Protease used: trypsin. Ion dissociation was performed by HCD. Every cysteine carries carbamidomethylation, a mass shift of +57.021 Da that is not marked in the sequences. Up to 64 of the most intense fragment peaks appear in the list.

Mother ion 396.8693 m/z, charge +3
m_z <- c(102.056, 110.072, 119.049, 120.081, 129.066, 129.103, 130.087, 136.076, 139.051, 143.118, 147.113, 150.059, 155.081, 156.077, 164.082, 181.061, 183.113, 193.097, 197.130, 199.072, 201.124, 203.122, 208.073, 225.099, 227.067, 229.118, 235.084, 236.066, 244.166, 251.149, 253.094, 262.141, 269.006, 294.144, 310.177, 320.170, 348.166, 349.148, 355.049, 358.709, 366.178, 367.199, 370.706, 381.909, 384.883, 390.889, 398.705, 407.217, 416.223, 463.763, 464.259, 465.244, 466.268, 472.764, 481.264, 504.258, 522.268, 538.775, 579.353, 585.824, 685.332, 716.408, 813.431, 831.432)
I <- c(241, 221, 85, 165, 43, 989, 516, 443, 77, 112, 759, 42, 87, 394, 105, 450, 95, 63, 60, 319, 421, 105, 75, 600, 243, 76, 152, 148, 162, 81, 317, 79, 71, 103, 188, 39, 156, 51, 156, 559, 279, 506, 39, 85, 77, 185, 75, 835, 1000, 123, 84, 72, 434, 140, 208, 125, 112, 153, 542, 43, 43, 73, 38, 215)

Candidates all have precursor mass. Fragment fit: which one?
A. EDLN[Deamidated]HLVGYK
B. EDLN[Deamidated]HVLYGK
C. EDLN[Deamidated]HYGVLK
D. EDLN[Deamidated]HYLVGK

EDLN[Deamidated]HLVGYK, candidate A. Matched b and y ions per candidate: 10 for A, 8 for B, 7 for C and 7 for D.

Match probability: 99%
Assigned peaks: {"y1": 147.113, "y2": 310.177, "y3": 367.199, "y4": 466.268, "y5": 579.353, "y6": 716.408, "y6++": 358.709, "y7": 831.432, "y7++": 416.223, "y8++": 472.764, "y1-H2O": 129.103, "y1-NH3": 130.087, "b2-H2O": 227.067, "a1": 102.056, "internal-DL-CO": 201.124, "internal-N[Deamidated]H-CO": 225.099, "internal-DL": 229.118, "internal-HL": 251.149, "internal-N[Deamidated]H": 253.094, "internal-LN[Deamidated]H": 366.178, "internal-N[Deamidated]HLV": 465.244, "imm H": 110.072, "imm Y": 136.076}